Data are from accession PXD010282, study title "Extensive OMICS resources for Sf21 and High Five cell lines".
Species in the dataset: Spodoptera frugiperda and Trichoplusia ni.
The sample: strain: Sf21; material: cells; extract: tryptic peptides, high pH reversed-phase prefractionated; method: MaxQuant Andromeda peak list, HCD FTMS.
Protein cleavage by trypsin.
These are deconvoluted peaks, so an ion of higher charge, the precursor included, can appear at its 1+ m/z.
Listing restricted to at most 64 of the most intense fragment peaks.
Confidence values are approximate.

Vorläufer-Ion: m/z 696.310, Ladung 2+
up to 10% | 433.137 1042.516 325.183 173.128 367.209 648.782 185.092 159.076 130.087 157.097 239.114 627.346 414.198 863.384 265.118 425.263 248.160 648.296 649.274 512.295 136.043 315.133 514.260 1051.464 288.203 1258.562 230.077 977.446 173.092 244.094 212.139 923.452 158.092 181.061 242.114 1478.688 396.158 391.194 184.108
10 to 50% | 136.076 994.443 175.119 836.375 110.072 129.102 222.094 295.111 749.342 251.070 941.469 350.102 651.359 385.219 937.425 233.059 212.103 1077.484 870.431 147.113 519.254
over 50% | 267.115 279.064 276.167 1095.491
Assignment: M[+31.9898]DATANELEHTK (85%)
PTMs: dioxidation on M1; Formula: C55H90N16O24S; Theoretical neutral mass: 1390.6035 Da; Cleavages seen: 9 of 11; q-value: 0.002; Measured neutral mass: 1390.605 Da
Identified fragments:
- y1, 147.11
- y2, 248.16
- y3, 385.22
- y4, 514.26
- y5, 627.35
- y7, 870.43
- y8, 941.47
- y9, 1042.52
- b2, 279.06
- b3, 350.10
- y1-H2O, 129.10
- y1-NH3, 130.09
- y3-H2O, 367.21
- y8-H2O, 923.45
- b4-H2O, 433.14
- a1, 136.04
- a2, 251.07
- H immonium, 110.07